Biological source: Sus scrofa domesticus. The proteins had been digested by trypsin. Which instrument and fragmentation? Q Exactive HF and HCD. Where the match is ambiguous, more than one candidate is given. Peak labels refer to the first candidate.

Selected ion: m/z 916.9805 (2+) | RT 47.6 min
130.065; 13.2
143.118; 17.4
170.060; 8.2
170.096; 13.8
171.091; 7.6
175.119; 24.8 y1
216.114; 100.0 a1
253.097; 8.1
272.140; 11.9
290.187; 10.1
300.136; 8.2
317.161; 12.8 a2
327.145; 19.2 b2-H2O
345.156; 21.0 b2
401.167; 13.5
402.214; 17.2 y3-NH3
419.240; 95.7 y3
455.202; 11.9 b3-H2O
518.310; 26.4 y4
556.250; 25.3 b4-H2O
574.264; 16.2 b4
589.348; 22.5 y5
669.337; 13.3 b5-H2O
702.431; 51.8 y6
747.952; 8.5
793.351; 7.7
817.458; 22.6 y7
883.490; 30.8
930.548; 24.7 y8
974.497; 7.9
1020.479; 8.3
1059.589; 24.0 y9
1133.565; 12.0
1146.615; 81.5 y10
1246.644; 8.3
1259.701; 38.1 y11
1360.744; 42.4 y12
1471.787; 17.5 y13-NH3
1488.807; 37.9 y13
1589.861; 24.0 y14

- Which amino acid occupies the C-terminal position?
  Arginine, i.e. R.

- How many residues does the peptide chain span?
  It contains 15 residues.

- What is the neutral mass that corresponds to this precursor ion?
  1831.946 Da; that is (m/z − 1.00728) times 2.

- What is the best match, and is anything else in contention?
  (cam)-WTQTLSELDLAVPFR - high, 85%

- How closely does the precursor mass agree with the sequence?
  Theoretical m/z 916.9807; mass error -0.2 ppm.

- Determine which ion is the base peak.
  m/z 216.114 is due to a1, that is, the first residue (W), charge 1+, minus CO.

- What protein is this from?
  Nuclear migration protein nudC (NUDC, A0A4X1UR50), residues 252 to 266.